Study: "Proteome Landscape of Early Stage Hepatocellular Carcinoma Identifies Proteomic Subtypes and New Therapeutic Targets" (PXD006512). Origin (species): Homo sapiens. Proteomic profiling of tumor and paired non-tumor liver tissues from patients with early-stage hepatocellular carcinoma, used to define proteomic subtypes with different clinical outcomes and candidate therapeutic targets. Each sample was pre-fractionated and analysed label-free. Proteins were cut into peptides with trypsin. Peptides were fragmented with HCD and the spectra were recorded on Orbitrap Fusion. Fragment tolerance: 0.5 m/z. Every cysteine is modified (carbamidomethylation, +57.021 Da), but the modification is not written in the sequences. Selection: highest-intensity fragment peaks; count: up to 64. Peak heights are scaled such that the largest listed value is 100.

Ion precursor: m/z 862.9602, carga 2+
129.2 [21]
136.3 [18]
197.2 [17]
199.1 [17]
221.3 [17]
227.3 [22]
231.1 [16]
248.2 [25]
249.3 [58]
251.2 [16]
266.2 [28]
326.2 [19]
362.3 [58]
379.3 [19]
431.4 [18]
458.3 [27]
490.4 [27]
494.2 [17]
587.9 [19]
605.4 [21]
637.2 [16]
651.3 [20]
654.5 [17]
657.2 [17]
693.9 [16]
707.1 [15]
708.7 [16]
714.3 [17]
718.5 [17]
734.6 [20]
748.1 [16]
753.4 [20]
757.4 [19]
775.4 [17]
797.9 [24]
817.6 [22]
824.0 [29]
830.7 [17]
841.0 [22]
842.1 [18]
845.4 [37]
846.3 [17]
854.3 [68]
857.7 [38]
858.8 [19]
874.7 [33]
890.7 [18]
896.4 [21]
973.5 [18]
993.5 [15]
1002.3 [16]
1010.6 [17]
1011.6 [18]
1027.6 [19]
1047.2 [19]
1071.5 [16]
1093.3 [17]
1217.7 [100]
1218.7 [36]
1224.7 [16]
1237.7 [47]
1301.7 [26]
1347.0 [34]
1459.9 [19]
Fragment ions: y3 at 431.4 | y6 at 718.5 | y7 at 817.6 | y8 at 874.7 | y9 at 973.5 | y11 at 1217.7 | y12 at 1347.0 | y13 at 1459.9 | b2 at 266.2 | b3 at 379.3 | y1-H2O at 129.2 | b2-H2O at 248.2 | b2-NH3 at 249.3 | b3-NH3 at 362.3 | b4-H2O at 490.4 | y5 or b5 at 605.4 | precursor-H2O++ at 854.3 | y11 iso1 at 1218.7
Candidates:
* QHLEPFVGVLSSHFK, very high
Monoisotopic mass: 1723.9046 Da | Bond coverage: 8 of 14 | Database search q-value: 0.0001 | Source protein: Ubiquitin carboxyl-terminal hydrolase 47 (USP47, Q96K76) | Precursor neutral mass: 1723.906 Da | Residues the ladder does not order: Q1-H2, P5-F6, L10-S12, H13-K15